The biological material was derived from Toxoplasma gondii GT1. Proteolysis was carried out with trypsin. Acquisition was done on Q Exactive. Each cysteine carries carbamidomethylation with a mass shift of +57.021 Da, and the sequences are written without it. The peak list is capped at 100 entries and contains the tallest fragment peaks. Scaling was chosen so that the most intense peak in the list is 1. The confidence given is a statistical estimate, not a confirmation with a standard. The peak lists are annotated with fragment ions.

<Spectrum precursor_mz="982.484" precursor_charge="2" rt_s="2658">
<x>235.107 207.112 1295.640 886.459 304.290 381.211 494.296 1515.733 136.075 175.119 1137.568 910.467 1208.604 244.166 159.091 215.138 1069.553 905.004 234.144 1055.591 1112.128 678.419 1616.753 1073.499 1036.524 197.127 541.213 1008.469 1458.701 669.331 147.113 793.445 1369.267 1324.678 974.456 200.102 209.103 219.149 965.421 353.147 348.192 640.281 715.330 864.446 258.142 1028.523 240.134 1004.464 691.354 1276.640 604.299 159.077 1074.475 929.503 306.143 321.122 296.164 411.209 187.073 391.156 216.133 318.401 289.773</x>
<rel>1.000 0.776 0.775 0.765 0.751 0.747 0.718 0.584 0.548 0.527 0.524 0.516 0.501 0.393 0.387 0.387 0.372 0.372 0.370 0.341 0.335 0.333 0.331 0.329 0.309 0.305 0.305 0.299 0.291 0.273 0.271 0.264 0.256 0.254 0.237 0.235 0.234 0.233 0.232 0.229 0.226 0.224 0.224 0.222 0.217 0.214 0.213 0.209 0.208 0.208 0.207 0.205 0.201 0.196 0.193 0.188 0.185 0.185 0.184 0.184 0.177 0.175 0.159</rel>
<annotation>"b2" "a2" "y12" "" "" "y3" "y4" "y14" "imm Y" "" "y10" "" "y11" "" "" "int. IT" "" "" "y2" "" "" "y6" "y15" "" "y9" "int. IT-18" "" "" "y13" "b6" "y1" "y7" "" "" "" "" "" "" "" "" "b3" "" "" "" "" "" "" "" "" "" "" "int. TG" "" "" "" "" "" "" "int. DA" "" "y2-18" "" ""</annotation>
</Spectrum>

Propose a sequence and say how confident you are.
SFITGYSATQDDAIIFSK 99%

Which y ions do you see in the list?
y1, y2, y3, y4, y6, y7, y9, y10, y11, y12, y13, y14 and y15.

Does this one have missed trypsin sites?
The peptide contains none.

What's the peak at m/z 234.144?
The ion y2 accounts for m/z 234.144: the last 2 residues (SK), charge 1+.

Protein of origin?
EF-1 guanine nucleotide exchange domain-containing protein (TGGT1_226410, S7UX25), residues 112 to 129.